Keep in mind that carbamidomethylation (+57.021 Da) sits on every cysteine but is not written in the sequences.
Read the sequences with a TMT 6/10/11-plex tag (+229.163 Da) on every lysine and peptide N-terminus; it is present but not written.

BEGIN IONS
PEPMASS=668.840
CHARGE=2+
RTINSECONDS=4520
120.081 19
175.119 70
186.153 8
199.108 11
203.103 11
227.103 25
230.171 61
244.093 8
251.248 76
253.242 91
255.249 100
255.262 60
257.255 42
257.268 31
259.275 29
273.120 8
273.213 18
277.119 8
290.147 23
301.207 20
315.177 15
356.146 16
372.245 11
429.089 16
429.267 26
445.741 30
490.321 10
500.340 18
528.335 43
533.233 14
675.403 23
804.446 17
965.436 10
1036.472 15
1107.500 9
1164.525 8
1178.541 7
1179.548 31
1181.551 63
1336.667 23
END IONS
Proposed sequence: AAGVFENEDR
Posterior probability: 99%
Share of listed intensity explained: 37% | Cleavages seen: 8 of 9 | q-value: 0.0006 | Precursor neutral mass: 1335.665 Da | Residues the ladder does not order: N7-E8
Peak identities:
m/z 175.119: y1
m/z 290.147: y2
m/z 533.233: y4
m/z 965.436: y8
m/z 1036.472: y9
m/z 301.207: b1
m/z 372.245: b2
m/z 429.267: b3
m/z 528.335: b4
m/z 675.403: b5
m/z 804.446: b6
m/z 273.120: y2-17
m/z 273.213: a1
m/z 500.340: a4
m/z 1336.667: prec
m/z 120.081: Imm-F
m/z 230.171: cleaved tag

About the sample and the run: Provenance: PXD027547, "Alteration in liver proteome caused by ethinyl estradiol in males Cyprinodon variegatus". The sample derives from Cyprinodon variegatus. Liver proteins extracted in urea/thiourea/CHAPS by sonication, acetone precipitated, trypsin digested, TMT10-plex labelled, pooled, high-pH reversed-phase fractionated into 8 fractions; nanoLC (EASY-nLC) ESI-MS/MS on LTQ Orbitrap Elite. Experimental condition: run type: fraction series; material: liver; sex: male; TMT mix: 5 ethinyl estradiol 100 ng/L pools and 5 solvent control (DMSO) pools; time: 7 days exposure. Proteins were subjected to digestion with trypsin. For these measurements the instrument was LTQ Orbitrap Elite.